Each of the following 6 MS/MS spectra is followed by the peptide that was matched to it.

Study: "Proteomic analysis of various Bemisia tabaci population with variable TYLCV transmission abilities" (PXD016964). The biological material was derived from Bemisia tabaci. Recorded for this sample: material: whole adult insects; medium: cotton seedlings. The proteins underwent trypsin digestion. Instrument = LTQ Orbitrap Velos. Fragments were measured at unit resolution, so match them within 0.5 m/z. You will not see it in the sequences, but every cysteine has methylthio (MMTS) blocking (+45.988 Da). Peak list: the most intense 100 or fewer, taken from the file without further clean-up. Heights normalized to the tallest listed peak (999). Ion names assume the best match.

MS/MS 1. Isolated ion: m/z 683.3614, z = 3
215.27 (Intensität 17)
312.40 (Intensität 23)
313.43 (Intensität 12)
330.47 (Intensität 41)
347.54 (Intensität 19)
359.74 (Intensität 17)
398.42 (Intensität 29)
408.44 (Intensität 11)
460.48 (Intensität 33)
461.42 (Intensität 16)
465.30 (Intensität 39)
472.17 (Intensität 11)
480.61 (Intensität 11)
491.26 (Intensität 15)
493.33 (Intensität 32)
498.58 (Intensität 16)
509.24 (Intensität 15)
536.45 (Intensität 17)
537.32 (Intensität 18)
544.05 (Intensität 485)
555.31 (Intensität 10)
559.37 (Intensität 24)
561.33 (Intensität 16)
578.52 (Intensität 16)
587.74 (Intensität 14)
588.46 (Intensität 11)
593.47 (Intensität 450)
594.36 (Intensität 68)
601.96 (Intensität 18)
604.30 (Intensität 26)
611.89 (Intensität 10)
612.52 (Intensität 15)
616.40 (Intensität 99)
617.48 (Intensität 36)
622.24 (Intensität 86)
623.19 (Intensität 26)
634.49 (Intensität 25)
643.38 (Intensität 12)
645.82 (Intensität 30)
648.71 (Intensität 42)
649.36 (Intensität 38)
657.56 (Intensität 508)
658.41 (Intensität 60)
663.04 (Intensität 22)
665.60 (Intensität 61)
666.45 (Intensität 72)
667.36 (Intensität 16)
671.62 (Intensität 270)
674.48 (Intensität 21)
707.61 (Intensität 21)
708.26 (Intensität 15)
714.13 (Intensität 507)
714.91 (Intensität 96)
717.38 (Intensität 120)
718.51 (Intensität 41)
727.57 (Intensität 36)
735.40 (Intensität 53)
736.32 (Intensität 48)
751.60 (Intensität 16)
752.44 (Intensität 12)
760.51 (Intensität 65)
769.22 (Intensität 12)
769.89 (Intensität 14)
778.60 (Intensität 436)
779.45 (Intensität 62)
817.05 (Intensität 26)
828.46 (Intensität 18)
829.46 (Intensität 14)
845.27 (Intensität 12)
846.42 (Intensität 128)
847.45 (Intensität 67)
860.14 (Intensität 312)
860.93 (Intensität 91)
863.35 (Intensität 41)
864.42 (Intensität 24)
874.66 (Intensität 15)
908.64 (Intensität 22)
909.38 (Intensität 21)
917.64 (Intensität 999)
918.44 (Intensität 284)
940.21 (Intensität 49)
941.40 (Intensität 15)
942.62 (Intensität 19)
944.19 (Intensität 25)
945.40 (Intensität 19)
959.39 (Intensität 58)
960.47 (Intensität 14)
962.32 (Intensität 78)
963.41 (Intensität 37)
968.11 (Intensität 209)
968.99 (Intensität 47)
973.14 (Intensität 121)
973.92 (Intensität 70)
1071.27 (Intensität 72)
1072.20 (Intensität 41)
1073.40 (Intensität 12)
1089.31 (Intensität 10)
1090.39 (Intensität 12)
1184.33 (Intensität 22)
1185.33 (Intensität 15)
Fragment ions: 493.33 -> b4, 544.05 -> y8(2+), 593.47 -> y9(2+), 604.30 -> b5-18, 622.24 -> b5, 623.19 -> b5 isotope, 657.56 -> y10(2+), 674.48 -> y5, 714.13 -> y11(2+), 717.38 -> b6-18, 718.51 -> b6-18 isotope, 735.40 -> b6, 778.60 -> y12(2+), 846.42 -> b7-17, 847.45 -> b7-17 isotope, 860.14 -> y13(2+), 863.35 -> b7, 864.42 -> b7 isotope, 917.64 -> y14(2+), 968.11 -> y15(2+)
Putative peptide: LTDYELQVPWEVRPFR - confident, 99%
Formula: C96H142N24O26
Backbone bonds with an ion: 9 of 15
Measured neutral mass: 2047.062 Da

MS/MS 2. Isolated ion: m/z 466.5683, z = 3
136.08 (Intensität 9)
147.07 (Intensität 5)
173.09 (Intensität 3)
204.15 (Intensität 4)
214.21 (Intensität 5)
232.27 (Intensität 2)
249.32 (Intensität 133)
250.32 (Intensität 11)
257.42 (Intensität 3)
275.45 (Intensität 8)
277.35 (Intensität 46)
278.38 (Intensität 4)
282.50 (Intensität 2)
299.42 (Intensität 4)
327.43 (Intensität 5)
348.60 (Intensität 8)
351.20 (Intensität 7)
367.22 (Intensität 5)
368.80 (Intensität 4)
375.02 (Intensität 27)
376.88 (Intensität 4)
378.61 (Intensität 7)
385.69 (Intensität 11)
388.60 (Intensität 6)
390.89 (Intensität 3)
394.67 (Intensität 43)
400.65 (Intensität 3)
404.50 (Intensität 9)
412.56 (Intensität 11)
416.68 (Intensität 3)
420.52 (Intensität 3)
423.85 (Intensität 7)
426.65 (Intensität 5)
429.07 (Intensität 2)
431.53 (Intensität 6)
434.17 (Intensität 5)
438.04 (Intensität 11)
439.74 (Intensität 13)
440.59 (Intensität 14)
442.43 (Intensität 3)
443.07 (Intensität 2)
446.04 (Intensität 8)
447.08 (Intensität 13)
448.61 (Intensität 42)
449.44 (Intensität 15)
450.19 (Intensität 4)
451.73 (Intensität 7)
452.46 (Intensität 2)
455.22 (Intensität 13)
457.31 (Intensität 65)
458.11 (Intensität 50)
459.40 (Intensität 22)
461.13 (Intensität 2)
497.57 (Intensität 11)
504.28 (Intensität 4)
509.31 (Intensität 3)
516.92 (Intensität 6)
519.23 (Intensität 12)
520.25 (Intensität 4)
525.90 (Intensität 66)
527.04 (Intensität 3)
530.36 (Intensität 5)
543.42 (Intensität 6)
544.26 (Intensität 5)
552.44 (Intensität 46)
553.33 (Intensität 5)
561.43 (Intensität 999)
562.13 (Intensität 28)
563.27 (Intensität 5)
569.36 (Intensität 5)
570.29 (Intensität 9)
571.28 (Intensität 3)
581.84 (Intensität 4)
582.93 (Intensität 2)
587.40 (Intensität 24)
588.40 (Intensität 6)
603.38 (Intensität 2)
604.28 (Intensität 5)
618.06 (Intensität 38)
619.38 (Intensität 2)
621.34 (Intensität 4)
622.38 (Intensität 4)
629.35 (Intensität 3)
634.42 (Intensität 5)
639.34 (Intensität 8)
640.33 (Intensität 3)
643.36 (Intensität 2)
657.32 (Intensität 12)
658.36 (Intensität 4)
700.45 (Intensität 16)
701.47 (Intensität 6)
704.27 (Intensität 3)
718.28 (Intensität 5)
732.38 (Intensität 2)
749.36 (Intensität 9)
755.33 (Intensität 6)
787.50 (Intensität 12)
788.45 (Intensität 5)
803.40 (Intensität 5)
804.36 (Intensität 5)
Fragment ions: 249.32 -> a2, 277.35 -> b2, 525.90 -> y10(2+), 552.44 -> y11-18(2+), 561.43 -> y11(2+)
Putative peptide: YIAGTHHVDATGR - confident, 99%
Formula: C60H92N20O19
Backbone bonds with an ion: 2 of 12
Measured neutral mass: 1396.683 Da

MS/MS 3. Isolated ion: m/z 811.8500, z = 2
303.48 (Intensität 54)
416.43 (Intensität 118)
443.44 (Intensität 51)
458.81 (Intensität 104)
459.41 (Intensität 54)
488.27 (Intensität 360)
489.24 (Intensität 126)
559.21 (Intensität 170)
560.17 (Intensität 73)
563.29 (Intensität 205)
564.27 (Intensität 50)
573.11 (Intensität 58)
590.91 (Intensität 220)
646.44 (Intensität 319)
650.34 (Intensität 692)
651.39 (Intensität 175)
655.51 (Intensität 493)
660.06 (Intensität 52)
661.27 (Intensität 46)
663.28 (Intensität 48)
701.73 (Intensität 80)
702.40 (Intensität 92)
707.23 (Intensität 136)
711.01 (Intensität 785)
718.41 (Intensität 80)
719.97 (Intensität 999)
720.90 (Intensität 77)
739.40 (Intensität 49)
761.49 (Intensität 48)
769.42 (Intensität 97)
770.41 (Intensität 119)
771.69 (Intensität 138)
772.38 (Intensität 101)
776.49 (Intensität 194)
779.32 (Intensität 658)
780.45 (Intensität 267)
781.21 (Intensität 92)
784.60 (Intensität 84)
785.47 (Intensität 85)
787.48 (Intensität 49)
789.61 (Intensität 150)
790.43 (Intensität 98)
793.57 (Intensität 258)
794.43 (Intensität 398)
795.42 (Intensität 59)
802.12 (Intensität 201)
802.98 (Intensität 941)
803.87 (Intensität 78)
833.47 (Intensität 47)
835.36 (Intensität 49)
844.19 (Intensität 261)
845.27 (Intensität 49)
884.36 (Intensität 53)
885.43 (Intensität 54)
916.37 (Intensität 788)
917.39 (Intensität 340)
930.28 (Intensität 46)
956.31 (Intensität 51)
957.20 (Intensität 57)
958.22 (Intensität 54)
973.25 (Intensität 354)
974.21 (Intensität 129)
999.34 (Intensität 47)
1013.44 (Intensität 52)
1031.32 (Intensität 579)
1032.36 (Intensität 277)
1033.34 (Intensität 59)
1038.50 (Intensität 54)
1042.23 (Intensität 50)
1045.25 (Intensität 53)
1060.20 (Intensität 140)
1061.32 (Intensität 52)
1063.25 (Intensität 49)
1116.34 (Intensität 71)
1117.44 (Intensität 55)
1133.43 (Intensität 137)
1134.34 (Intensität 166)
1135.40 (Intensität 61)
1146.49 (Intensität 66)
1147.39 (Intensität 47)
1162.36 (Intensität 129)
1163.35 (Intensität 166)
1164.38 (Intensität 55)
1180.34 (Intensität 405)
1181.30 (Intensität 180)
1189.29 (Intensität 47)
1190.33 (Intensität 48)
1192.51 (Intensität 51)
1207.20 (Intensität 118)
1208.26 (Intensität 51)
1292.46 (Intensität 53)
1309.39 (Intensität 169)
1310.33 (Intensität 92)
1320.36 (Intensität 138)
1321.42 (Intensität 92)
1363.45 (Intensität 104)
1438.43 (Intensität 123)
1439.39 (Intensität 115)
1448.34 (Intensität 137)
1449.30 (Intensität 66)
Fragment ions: 458.81 -> y7(2+), 563.29 -> y4, 590.91 -> y9(2+), 650.34 -> y5, 651.39 -> y5 isotope, 655.51 -> y10(2+), 707.23 -> b6, 719.97 -> y11(2+), 776.49 -> y12(2+), 779.32 -> y6, 780.45 -> y6 isotope, 802.98 -> prec-18(2+), 844.19 -> b7, 845.27 -> b7 isotope, 916.37 -> y7, 917.39 -> y7 isotope, 973.25 -> b8, 974.21 -> b8 isotope, 1013.44 -> y8-18, 1031.32 -> y8, 1032.36 -> y8 isotope, 1042.23 -> b9-18, 1060.20 -> b9, 1061.32 -> b9 isotope, 1162.36 -> y9-18, 1163.35 -> y9-17, 1164.38 -> y9-17 isotope, 1180.34 -> y9, 1181.30 -> y9 isotope, 1189.29 -> b10-18, 1309.39 -> y10, 1310.33 -> y10 isotope, 1320.36 -> b11, 1321.42 -> b11 isotope, 1438.43 -> y11, 1439.39 -> y11 isotope
Putative peptide: AIEECDHESFIQR - confident, 99%
Formula: C67H103N19O24S2
Backbone bonds with an ion: 10 of 12
Measured neutral mass: 1621.685 Da

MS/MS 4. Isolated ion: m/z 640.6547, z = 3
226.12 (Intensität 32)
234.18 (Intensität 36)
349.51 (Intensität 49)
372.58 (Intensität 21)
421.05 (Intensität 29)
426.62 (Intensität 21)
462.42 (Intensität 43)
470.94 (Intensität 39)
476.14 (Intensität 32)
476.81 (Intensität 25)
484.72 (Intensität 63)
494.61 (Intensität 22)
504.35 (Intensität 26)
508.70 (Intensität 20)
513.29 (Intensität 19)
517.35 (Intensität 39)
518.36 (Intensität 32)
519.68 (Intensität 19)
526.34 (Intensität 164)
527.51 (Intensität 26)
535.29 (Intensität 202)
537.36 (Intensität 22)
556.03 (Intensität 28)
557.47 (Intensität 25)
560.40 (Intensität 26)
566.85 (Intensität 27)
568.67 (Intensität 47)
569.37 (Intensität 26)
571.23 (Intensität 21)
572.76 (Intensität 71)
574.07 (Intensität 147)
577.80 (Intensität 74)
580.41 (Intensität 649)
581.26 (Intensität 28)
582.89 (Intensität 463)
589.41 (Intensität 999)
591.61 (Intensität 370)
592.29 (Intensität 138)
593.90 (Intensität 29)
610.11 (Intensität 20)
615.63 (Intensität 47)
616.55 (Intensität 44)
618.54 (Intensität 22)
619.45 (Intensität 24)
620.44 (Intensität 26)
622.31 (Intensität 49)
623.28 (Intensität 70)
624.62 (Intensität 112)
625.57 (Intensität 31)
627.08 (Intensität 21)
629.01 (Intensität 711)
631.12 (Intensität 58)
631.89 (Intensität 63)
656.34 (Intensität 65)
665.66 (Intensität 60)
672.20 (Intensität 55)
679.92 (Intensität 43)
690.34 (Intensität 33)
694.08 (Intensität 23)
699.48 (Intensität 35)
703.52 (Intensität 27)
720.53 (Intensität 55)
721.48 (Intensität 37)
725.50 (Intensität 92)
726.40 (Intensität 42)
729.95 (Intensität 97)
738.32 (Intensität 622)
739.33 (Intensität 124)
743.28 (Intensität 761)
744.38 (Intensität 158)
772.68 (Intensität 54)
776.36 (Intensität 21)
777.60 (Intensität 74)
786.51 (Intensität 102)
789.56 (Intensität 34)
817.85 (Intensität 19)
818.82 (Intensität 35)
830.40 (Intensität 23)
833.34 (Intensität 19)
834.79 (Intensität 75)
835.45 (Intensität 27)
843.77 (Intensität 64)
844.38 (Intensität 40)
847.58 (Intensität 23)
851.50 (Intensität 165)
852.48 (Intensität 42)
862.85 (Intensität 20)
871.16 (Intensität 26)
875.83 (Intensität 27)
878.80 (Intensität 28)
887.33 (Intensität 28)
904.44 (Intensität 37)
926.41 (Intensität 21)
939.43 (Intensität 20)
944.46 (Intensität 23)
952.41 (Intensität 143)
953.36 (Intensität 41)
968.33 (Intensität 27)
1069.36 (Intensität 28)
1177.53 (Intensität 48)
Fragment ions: 234.18 -> y2, 526.34 -> b10-18(2+), 535.29 -> b10(2+), 580.41 -> y10-18(2+), 582.89 -> b11-18(2+), 589.41 -> y10(2+), 591.61 -> b11(2+), 624.62 -> y11(2+), 672.20 -> b6, 729.95 -> b13(2+), 738.32 -> y6, 739.33 -> y6 isotope, 743.28 -> b7, 744.38 -> b7 isotope, 786.51 -> b14(2+), 851.50 -> y7, 852.48 -> y7 isotope, 952.41 -> y8, 953.36 -> y8 isotope, 968.33 -> b9, 1177.53 -> y10
Putative peptide: SVHNSFAPQTLFELDSK - confident, 99%
Formula: C86H130N22O28
Backbone bonds with an ion: 8 of 16
Measured neutral mass: 1918.942 Da

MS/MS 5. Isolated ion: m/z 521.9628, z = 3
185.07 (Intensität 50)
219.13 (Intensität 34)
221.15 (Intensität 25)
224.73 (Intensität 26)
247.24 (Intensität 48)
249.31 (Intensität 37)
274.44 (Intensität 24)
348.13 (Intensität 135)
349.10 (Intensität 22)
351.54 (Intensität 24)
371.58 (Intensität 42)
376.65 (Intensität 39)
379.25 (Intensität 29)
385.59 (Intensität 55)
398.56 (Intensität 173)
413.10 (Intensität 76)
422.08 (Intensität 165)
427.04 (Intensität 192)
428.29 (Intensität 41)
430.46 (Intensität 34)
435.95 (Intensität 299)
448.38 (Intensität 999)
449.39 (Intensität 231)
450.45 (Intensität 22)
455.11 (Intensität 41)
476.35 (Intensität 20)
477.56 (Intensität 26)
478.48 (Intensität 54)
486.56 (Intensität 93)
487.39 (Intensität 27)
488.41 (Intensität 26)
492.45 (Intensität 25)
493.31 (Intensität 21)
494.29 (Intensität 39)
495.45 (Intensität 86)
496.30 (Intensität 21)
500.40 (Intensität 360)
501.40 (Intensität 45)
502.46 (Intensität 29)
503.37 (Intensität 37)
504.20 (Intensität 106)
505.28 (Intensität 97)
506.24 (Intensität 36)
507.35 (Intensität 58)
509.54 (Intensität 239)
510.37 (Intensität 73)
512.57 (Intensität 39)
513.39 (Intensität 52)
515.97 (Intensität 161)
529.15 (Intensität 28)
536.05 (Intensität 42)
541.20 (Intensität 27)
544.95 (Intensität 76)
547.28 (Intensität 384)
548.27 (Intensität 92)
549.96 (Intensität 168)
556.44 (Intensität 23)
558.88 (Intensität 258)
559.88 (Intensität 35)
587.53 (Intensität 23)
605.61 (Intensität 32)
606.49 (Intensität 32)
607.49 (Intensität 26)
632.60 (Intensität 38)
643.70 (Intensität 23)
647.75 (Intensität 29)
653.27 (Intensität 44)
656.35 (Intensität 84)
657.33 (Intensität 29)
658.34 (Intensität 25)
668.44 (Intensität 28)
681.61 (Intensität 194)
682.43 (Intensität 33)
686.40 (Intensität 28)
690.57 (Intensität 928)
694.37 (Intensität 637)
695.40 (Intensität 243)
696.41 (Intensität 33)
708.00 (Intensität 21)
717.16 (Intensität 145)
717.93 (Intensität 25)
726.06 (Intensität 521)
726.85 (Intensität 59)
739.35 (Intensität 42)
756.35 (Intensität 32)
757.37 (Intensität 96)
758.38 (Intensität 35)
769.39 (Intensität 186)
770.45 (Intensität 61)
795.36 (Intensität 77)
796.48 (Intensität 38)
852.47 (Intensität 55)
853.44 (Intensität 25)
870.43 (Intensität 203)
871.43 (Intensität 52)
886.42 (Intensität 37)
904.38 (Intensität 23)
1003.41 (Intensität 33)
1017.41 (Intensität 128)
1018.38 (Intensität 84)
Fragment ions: 185.07 -> b2, 348.13 -> y6(2+), 398.56 -> y7(2+), 428.29 -> b4, 435.95 -> b8(2+), 448.38 -> y4, 449.39 -> y4 isotope, 500.40 -> b9-18(2+), 509.54 -> b9(2+), 515.97 -> prec-18(3+), 541.20 -> b5, 547.28 -> y5, 548.27 -> y5 isotope, 549.96 -> b10-18(2+), 558.88 -> b10(2+), 656.35 -> b6, 657.33 -> b6 isotope, 690.57 -> y12(2+), 694.37 -> y6, 695.40 -> y6 isotope, 726.06 -> y13(2+), 769.39 -> b7, 770.45 -> b7 isotope, 795.36 -> y7, 796.48 -> y7 isotope, 870.43 -> b8, 871.43 -> b8 isotope, 1017.41 -> b9, 1018.38 -> b9 isotope
Putative peptide: IADKIDLTFVPFGK - confident, 99%
Formula: C75H118N16O20
Backbone bonds with an ion: 9 of 13
Measured neutral mass: 1562.867 Da

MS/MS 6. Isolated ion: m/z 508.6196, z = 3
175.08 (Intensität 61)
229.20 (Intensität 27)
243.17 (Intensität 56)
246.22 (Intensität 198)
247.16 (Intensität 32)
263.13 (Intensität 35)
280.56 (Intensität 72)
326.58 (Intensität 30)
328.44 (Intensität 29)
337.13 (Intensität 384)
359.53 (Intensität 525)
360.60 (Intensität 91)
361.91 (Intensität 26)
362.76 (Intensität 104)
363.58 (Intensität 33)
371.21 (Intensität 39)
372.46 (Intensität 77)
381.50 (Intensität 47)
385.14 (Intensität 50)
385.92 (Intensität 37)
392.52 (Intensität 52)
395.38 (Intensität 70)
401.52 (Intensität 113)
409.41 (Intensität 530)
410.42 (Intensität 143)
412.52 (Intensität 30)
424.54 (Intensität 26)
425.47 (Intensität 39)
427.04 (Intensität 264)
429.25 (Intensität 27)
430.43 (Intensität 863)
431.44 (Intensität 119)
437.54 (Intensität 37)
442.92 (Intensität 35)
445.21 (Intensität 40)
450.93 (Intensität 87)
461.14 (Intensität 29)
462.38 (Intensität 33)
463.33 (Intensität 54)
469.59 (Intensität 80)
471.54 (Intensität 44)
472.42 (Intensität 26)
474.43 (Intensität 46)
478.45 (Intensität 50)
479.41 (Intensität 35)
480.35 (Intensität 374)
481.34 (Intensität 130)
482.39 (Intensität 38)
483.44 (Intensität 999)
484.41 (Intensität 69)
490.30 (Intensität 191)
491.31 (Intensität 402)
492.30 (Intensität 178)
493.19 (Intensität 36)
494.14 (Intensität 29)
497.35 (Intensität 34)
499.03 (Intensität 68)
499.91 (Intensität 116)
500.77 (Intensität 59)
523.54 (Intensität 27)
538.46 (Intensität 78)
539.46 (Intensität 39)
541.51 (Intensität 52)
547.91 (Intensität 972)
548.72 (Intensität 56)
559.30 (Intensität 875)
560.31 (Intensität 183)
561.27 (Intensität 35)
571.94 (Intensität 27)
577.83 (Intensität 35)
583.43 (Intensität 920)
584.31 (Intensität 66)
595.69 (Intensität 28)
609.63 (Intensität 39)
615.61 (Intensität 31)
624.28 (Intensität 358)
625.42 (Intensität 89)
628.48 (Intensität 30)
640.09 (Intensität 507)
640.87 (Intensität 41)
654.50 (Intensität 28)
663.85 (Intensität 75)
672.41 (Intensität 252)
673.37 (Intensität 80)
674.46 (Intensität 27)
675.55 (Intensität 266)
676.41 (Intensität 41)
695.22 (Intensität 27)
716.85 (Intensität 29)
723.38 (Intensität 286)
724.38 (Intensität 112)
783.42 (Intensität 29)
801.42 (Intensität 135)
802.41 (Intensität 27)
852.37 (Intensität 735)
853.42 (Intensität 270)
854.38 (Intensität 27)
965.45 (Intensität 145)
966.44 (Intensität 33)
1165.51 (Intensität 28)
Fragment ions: 175.08 -> y1, 246.22 -> y2, 401.52 -> y7(2+), 427.04 -> b8(2+), 430.43 -> y4, 431.44 -> y4 isotope, 450.93 -> y8(2+), 483.44 -> b9(2+), 547.91 -> b10(2+), 559.30 -> y5, 560.31 -> y5 isotope, 583.43 -> b11(2+), 624.28 -> b6, 625.42 -> b6 isotope, 640.09 -> b12(2+), 672.41 -> y6, 673.37 -> y6 isotope, 675.55 -> b13(2+), 723.38 -> b7, 724.38 -> b7 isotope, 801.42 -> y7, 802.41 -> y7 isotope, 852.37 -> b8, 853.42 -> b8 isotope, 965.45 -> b9, 966.44 -> b9 isotope, 1165.51 -> b11
Putative peptide: NPLDALVEIEAIAR - confident, 99%
Formula: C67H114N18O22
Backbone bonds with an ion: 8 of 13
Measured neutral mass: 1522.837 Da